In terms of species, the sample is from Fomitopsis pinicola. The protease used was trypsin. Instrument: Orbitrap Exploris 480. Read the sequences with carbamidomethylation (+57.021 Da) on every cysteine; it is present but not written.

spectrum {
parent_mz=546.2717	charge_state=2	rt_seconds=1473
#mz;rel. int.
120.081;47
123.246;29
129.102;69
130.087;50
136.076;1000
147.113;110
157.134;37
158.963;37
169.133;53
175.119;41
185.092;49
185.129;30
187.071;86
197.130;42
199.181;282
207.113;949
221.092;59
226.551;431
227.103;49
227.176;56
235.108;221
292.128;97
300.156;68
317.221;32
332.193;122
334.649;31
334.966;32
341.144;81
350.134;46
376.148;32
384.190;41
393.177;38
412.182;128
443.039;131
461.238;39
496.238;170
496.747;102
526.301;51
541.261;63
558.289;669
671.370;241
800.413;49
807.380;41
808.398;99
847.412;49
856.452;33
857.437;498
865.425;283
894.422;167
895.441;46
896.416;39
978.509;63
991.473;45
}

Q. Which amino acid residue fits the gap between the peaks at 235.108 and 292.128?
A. The gap comes to 57.020. The residue that fits is glycine (G), residue mass 57.021.

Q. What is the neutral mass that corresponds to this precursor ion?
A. Evaluating 2 × (m/z − 1.00728) gives 1090.529 Da.

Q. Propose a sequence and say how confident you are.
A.
1. AYGELPENAK - confident

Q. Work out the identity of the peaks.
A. 136.076 is immonium Y | 207.113 is a2 | 558.289 is y5 | 857.437 is y8 | 671.370 is y6 | 235.108 is b2 | 412.182 is internal PENA | 332.193 is y3 | 147.113 is y1 | 292.128 is b3 | 187.071 is internal GE | 341.144 is internal PEN | 129.102 is y1-H2O | 300.156 is internal GEL | 541.261 is y5-NH3 | 221.092 is internal YG | 130.087 is y1-NH3 | 800.413 is y7 | 227.103 is internal PE | 350.134 is internal YGE | 461.238 is y4

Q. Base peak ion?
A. The ion at m/z 136.076 is immonium Y, corresponding to the immonium ion of tyrosine.

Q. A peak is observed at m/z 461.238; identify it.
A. That's y4 at m/z 461.238, in other words the last 4 residues (ENAK), charge 1+.

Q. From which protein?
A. Eukaryotic translation initiation factor 1A (DAEQUDRAFT_722172, A0A165T859, Daedalea quercina), residues 105 to 114; it is shared, with other genes numbering 1.

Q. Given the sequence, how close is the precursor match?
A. The calculated m/z is 546.2720, so the error is -0.6 ppm.